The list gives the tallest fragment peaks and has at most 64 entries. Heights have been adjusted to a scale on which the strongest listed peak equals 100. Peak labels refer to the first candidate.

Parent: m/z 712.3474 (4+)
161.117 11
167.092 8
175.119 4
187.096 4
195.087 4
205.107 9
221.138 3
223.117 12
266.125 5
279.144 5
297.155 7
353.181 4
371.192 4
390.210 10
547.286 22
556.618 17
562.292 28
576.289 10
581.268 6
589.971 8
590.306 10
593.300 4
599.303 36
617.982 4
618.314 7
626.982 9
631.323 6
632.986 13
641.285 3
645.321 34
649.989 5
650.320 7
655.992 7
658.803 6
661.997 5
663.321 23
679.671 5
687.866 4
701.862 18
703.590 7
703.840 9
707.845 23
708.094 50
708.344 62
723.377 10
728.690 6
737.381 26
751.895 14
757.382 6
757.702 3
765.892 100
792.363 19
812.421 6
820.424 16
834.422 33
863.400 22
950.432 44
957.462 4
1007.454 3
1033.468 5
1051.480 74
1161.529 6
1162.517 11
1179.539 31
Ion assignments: {"167.092": "int. GH-CO", "175.119": "y1", "187.096": "y4-NH3(2+)", "195.087": "int. GH", "266.125": "int. HQ", "371.192": "int. ELAG", "390.210": "y4", "556.618": "b15(3+)", "576.289": "y5", "581.268": "y11-H2O(2+)", "599.303": "b16(3+)", "632.986": "b17(3+)", "645.321": "b11(2+)", "658.803": "y12(2+)", "661.997": "b18(3+)", "663.321": "y6", "701.862": "b12(2+)", "707.845": "precursor-H2O(4+)", "708.094": "precursor-NH3(4+)", "708.344": "precursor-NH3(4+) M+1", "728.690": "b20(3+)", "737.381": "b13(2+)", "757.382": "b14-NH3(2+)", "757.702": "b21(3+)", "765.892": "b14(2+)", "792.363": "y7", "834.422": "b15(2+)", "863.400": "y8", "950.432": "y9", "957.462": "b8-NH3", "1033.468": "y10-H2O", "1051.480": "y10", "1161.529": "y11-H2O", "1162.517": "y11-NH3", "1179.539": "y11"}
Candidate: RNNRQAYAVSELAGHQTSAESWGTGR
P(correct): 99%
Formula: C118H184N42O41
Calculated monoisotopic mass: 2845.3604 Da
Bond coverage: 13 of 25
Residues the ladder does not order: R1-E11, G23-G25

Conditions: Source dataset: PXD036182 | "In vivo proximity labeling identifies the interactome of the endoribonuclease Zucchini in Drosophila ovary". organism=Drosophila melanogaster. Sample details: material: ovary; genotype: transgenic Zucchini-TurboID; treatment: bait: Zucchini-TurboID; extract: streptavidin-enriched biotinylated peptides. Protease for the digest: trypsin. The fragmentation method was HCD, and the measurements were made on Orbitrap Eclipse.